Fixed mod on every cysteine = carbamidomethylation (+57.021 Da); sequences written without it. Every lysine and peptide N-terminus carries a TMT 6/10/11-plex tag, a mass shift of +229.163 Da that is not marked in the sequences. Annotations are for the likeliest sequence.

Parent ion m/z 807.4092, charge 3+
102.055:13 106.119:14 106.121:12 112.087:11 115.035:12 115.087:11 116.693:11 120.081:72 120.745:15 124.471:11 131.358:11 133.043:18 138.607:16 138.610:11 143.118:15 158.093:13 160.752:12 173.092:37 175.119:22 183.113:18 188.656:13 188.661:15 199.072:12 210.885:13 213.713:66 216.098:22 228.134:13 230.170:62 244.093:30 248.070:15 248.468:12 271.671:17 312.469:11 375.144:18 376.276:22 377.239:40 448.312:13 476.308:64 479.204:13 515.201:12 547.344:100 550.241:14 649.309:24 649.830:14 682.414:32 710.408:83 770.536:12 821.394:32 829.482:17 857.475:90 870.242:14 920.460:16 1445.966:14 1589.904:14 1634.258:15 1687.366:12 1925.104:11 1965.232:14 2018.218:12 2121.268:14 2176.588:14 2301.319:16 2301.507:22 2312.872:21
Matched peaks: 175.119 y1, 479.204 y4, 550.241 y5, 649.309 y6, 821.394 y8, 920.460 y9, 377.239 b1, 476.308 b2, 547.344 b3, 710.408 b4, 857.475 b5, 158.093 y1-NH3, 375.144 y3-NH3, 448.312 a2, 682.414 a4, 829.482 a5, 173.092 TA internal, 216.098 NE-CO internal, 228.134 IN internal, 244.093 NE internal, 248.070 SC internal, 102.055 E immonium, 112.087 R-NH3 immonium, 120.081 F immonium, 133.043 C(cam) immonium, 230.170 tag ion
Putative IDs:
1) FVAYFINEADTVTAVASCGR | very strong
PTMs: only the fixed ones | Molecular formula: C105[13C]4H167N26[15N]O33S | Monoisotopic mass: 2419.2045 Da | Precursor error: +0.5 ppm | Matched intensity: 60% | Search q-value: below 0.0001 | Order not fixed by the main ion series: I6-T11, T13-A14, S17-G19

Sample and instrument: The sample originates from Drosophila melanogaster. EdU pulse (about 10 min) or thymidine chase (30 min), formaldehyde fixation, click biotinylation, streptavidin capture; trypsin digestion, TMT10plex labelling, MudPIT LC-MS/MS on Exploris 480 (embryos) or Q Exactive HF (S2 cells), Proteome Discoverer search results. Digestion of the proteins employed trypsin. The spectra were recorded with HCD fragmentation.